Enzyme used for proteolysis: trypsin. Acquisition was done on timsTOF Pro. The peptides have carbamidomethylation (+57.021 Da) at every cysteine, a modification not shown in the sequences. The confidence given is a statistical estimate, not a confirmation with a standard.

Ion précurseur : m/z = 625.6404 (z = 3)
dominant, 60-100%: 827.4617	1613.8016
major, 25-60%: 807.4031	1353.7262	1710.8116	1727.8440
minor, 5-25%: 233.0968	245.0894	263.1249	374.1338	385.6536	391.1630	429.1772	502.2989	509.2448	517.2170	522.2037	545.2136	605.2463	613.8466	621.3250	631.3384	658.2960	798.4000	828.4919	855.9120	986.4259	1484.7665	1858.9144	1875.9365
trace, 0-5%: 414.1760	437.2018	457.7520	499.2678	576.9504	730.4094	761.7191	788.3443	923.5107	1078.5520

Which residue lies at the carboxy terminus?
K (lysine).

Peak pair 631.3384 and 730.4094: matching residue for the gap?
Gap of 99.0710 observed, consistent with residue mass 99.0684 for valine (V).

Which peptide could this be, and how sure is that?
1. FNEMEFHLPVENQLK	99%

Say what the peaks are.
- 502.2989: y4
- 631.3384: y5
- 730.4094: y6
- 827.4617: y7
- 1353.7262: y11
- 1484.7665: y12
- 1613.8016: y13
- 807.4031: y13^2
- 1727.8440: y14
- 391.1630: b3
- 522.2037: b4
- 923.5107: y8-17
- 798.4000: y13-18^2
- 245.0894: b2-17
- 374.1338: b3-17
- 1710.8116: b14-18
- 414.1760: internal-EFH